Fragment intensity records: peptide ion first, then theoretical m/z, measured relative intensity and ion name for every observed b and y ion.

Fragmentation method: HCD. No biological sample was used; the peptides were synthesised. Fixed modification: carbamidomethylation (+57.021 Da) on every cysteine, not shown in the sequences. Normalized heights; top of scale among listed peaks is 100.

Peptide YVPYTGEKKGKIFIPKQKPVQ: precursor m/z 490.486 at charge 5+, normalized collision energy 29
'147.076' '100' y1 | '236.150' '72' y4^2 | '263.139' '100' b2 | '343.198' '28' y3 | '412.753' '94' y7^2
'471.293' '17' y4 | '504.320' '33' y13^3 | '533.782' '6' b9^2 | '542.829' '72' y9^2 | '547.019' '28' y14^3
'599.351' '28' y5 | '609.040' '22' y16^3 | '642.723' '100' y17^3 | '682.882' '17' b12^2 | '691.930' '22' y12^2
'697.077' '83' y18^3 | '727.446' '11' y6 | '755.977' '11' y13^2 | '824.499' '72' y7

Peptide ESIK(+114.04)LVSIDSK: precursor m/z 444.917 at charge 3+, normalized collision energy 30
'147.113' '8' y1 | '217.082' '5' b2 | '234.145' '41' y2 | '275.148' '2' y5^2 | '324.682' '1' y6^2
'349.172' '34' y3 | '462.256' '15' y4 | '502.293' '2' y8^2 | '549.288' '100' y5 | '572.304' '3' b4
'648.356' '28' y6 | '685.388' '6' b5 | '761.440' '9' y7 | '1003.578' '1' y8

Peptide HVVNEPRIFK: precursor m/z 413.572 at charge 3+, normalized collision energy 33
'147.113' '34' y1 | '204.136' '1' y3^2 | '237.135' '100' b2 | '294.181' '11' y2 | '330.713' '49' y5^2
'336.203' '20' b3 | '395.235' '2' y6^2 | '407.265' '3' y3 | '416.725' '70' b7^2 | '450.246' '25' b4
'452.256' '7' y7^2 | '473.267' '13' b8^2 | '501.790' '12' y8^2 | '546.801' '8' b9^2 | '563.366' '6' y4
'579.289' '23' b5 | '660.419' '60' y5 | '789.462' '11' y6 | '903.505' '42' y7 | '1002.573' '7' y8

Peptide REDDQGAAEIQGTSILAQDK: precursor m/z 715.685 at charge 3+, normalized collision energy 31
'147.113' '17' y1 | '262.140' '18' y2 | '351.146' '9' b6^2 | '386.665' '12' b7^2 | '390.198' '17' y3
'401.178' '6' b3 | '422.183' '11' b8^2 | '461.235' '44' y4 | '486.704' '9' b9^2 | '516.205' '15' b4
'530.785' '3' y10^2 | '574.320' '34' y5 | '587.327' '5' y11^2 | '635.787' '6' b12^2 | '644.263' '9' b5
'686.310' '2' b13^2 | '701.285' '25' b6 | '772.322' '43' b7 | '774.436' '21' y7 | '786.368' '8' b15^2
'843.359' '35' b8 | '875.483' '19' y8 | '932.505' '87' y9 | '972.402' '100' b9 | '1060.563' '37' y10
'1085.486' '24' b10 | '1173.647' '9' y11 | '1213.544' '6' b11 | '1302.690' '3' y12